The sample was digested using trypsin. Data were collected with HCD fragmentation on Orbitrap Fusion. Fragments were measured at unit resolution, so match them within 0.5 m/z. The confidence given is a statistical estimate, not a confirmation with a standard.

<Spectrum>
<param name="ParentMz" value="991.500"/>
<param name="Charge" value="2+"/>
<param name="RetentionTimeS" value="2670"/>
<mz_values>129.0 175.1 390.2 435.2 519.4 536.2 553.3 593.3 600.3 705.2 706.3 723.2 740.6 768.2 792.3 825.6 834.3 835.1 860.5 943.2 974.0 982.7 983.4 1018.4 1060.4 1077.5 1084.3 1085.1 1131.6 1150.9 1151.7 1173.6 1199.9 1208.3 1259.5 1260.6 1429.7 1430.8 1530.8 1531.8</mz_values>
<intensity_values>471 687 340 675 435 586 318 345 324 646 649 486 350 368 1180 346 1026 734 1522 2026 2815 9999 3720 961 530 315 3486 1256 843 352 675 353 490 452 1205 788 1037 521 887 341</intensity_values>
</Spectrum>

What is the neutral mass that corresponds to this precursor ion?
Taking the proton mass 1.00728 off the m/z and then multiplying by 2 gives 1980.985 Da.

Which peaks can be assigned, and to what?
175.1,y(1) +R
390.2,y(3) +SQ
519.4,y(4) +E
792.3,y(7) +SGE
1018.4,y(9) +IL
1131.6,y(10) +L
1259.5,y(11) +Q
1429.7,y(13) +GI
1530.8,y(14) +T
553.3,b(5)
723.2,b(7) +GI
1077.5,b(10) +QLI
435.2,b(4)-NH3
536.2,b(5)-NH3
593.3,b(6)-NH3
706.3,b(7)-NH3
834.3,b(8)-NH3
1060.4,b(10)-NH3
1173.6,b(11)-NH3
982.7,parent-H2O++
983.4,parent-NH3++
1430.8,y(13) iso1
1531.8,y(14) iso1

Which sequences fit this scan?
QGEHTGIQLILSGEESQR
Confidence in the match: 0.99
Other candidates: none

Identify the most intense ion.
The peak at m/z 982.7 is the ion parent-H2O++, which here means the whole peptide after loss of water.

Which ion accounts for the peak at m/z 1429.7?
Peak m/z 1429.7 -> y(13): the last 13 residues (GIQLILSGEESQR), charge 1+.

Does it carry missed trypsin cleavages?
Zero.